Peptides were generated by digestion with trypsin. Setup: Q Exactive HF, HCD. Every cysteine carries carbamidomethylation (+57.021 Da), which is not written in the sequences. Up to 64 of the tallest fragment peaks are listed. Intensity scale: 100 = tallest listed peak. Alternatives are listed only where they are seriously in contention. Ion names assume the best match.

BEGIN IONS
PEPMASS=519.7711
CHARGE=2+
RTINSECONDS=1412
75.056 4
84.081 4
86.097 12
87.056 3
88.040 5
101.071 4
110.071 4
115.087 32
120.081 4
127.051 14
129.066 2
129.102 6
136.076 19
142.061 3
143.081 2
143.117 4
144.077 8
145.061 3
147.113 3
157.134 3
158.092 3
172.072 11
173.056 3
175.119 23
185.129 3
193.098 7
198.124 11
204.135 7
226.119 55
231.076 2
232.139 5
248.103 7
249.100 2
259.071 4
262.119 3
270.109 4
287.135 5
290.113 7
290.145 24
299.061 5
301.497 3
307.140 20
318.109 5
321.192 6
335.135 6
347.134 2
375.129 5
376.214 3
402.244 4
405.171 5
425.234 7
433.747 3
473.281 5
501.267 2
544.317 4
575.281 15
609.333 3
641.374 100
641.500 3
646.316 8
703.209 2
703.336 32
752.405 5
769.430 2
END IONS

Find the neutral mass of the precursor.
1037.528 Da, obtained as 2 × (m/z − 1.00728).

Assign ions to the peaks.
y1 = 175.119 | y2 = 232.139 | y4 = 402.244 | y5 = 473.281 | y6 = 544.317 | y7 = 641.374 | y7++ = 321.192 | y8 = 769.430 | y9++ = 433.747 | b2 = 173.056 | b3 = 270.109 | y1-NH3 = 158.092 | y8-NH3 = 752.405 | y9-NH3++ = 425.234 | a2 = 145.061 | imm. L/I = 86.097 | imm. D = 88.040 | imm. Q = 101.071

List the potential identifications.
1. GDPQPAAGLGR (very high)